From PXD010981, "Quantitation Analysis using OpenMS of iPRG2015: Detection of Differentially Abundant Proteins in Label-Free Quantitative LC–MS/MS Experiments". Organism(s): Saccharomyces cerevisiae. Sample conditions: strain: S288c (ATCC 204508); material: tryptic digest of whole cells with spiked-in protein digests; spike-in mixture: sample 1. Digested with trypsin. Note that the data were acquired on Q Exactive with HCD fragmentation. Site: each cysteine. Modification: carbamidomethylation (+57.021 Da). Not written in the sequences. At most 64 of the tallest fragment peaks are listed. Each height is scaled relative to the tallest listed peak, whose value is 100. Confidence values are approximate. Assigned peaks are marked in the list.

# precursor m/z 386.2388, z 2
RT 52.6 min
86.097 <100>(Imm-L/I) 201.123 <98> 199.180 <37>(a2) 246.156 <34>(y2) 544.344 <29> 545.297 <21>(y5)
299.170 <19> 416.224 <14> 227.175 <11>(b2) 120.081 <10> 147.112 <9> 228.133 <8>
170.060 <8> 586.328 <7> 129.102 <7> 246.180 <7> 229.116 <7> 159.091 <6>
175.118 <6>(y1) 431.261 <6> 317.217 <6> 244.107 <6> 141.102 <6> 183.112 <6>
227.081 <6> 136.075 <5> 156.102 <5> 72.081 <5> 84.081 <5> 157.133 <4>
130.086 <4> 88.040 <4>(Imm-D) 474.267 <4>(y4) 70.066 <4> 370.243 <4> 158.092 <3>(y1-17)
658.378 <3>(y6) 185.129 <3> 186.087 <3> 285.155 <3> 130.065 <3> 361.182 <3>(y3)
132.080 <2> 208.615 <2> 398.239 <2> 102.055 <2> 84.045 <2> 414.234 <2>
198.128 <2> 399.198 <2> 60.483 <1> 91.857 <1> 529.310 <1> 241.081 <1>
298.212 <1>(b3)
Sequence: LLALDAR
Assignment confidence: 0.99
Modified residues: none | Formula: C34H62N10O10 | Calculated monoisotopic mass: 770.4650 Da | Share of listed intensity explained: 41% | Backbone bonds with an ion: 6 of 6 | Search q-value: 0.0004 | From protein: U3 small nucleolar RNA-associated protein 5 (UTP5, Q04177) | Order taken from the database: none